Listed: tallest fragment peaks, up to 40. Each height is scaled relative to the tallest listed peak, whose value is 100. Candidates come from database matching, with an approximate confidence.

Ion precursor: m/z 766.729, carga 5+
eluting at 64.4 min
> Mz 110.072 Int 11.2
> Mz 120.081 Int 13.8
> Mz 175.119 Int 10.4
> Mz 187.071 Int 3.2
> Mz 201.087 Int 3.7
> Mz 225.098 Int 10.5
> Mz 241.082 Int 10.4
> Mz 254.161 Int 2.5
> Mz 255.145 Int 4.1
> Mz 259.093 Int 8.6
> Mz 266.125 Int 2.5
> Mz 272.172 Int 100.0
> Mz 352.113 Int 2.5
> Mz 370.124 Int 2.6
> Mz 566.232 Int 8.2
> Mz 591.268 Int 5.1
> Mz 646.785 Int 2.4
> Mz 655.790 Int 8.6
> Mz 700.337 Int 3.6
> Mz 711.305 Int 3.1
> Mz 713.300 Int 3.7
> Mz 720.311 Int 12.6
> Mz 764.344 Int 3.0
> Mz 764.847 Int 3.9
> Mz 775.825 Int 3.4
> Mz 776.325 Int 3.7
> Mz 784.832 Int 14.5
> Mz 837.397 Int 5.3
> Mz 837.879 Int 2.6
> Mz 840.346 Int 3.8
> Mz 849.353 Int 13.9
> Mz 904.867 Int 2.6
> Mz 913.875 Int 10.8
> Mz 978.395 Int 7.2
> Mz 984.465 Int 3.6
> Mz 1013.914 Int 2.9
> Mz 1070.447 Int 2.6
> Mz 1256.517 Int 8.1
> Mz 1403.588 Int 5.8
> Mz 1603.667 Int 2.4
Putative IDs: {"HSSVQGRENGEEEEEEEAEFGEEDLFHQQGDPR": "confident"}
PTMs: none
Intensity explained: 89%
Backbone bonds with an ion: 16 of 32
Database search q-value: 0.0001
From protein: Lamin-B2 (Lmnb2, P21619)
Protein positions: 555-587
Neutral mass: 3828.609 Da
Annotation:
- 110.072: imm H
- 120.081: imm F
- 175.119: y1
- 187.071: int. GE
- 201.087: int. EA
- 225.098: b2
- 241.082: int. EE-H2O
- 254.161: y2-H2O
- 255.145: y2-NH3
- 259.093: int. EE
- 266.125: int. HQ
- 272.172: y2
- 591.268: b11++
- 646.785: b12-H2O++
- 655.790: b12++
- 700.337: y6
- 711.305: b13-H2O++
- 720.311: b13++
- 764.344: y13++
- 764.847: y13++ isotope
- 775.825: b14-H2O++
- 776.325: b14-NH3++
- 784.832: b14++
- 837.397: y7
- 837.879: y14++
- 840.346: b15-H2O++
- 849.353: b15++
- 904.867: b16-H2O++
- 913.875: b16++
- 978.395: b17++
- 984.465: y8
- 1013.914: b18++

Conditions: Sample: Mus musculus. Proteins were proteolysed with trypsin. Run on LTQ Orbitrap, fragmented with HCD.